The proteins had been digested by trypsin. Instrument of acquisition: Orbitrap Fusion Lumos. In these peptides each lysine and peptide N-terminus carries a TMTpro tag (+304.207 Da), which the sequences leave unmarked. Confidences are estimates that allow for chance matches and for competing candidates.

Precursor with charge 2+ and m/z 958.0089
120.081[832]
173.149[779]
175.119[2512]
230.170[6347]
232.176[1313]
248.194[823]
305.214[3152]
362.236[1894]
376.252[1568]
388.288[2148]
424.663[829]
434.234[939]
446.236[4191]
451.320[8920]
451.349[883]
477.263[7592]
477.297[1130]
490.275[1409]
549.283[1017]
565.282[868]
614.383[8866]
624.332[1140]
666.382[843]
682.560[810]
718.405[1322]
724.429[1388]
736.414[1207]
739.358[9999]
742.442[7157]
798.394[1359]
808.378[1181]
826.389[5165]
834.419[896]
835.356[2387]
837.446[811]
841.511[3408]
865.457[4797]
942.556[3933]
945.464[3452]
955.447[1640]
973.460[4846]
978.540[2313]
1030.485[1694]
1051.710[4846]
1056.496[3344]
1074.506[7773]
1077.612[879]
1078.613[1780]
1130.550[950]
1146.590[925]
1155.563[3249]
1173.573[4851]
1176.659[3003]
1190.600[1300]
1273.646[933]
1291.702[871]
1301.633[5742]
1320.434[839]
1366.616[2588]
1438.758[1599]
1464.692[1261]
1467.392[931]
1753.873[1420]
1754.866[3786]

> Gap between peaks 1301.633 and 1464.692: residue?
The gap amounts to 163.059; the matching residue is tyrosine (Y) at residue mass 163.063.

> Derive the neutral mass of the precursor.
1914.003 Da. Working: subtract the proton mass 1.00728 from the m/z, then multiply by 2.

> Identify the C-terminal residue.
It is lysine (K).

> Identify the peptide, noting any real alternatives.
{"GDFDSFTVQYK": "99%"}

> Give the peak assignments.
| m/z | ion |
|---|---|
| 739.358 | b4 |
| 451.320 | y1 |
| 614.383 | y2 |
| 1074.506 | b7 |
| 477.263 | b2 |
| 742.442 | y3 |
| 1301.633 | b9 |
| 826.389 | b5 |
| 1173.573 | b8 |
| 973.460 | b6 |
| 942.556 | y5 |
| 945.464 | a6 |
| 841.511 | y4 |
| 1056.496 | b7-H2O |
| 1155.563 | b8-H2O |
| 305.214 | intact tag |
| 1176.659 | y7 |
| 362.236 | b1 |
| 955.447 | b6-H2O |
| 1438.758 | y9 |
| 724.429 | y3-H2O |
| 798.394 | a5 |
| 1464.692 | b10 |
| 808.378 | b5-H2O |
| 624.332 | b3 |
| 1273.646 | a9 |
| 120.081 | imm. F |